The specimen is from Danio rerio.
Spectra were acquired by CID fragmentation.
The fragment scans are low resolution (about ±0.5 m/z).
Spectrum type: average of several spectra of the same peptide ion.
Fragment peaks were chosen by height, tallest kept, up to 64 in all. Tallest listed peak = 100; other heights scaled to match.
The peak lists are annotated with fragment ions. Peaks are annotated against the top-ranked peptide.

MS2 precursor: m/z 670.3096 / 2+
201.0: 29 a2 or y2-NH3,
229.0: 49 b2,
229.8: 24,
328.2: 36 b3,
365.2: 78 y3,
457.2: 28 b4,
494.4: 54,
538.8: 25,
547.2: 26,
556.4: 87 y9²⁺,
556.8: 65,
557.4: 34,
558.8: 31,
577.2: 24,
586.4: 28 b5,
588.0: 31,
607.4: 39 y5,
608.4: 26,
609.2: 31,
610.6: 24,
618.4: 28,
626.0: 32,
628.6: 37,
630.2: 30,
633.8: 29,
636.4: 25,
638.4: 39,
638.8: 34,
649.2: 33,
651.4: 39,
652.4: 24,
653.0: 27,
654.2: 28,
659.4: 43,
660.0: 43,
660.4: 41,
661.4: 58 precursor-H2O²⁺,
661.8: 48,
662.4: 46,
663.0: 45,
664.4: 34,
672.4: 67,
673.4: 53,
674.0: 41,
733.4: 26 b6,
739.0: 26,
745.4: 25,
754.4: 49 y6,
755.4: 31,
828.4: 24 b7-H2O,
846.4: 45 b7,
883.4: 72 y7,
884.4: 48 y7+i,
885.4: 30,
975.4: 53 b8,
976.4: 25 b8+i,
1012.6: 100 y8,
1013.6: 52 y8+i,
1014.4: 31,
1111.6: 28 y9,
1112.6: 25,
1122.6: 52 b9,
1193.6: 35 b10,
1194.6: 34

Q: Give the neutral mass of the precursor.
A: 1338.605 Da [(m/z − 1.00728) × 2].

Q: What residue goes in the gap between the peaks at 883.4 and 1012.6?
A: The peaks are 129.2 apart, matching glutamate (E) with residue mass 129.0.

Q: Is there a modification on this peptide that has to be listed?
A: Yes. To be listed: oxidation on M6 and oxidation on M9.

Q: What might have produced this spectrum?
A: DLVEEM[Oxidation]LEM[Oxidation]AK
Reliability: very strong, 99%
Not ruled out: none

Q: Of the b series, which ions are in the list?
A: b2, b3, b4, b5, b6, b7, b8, b9 and b10.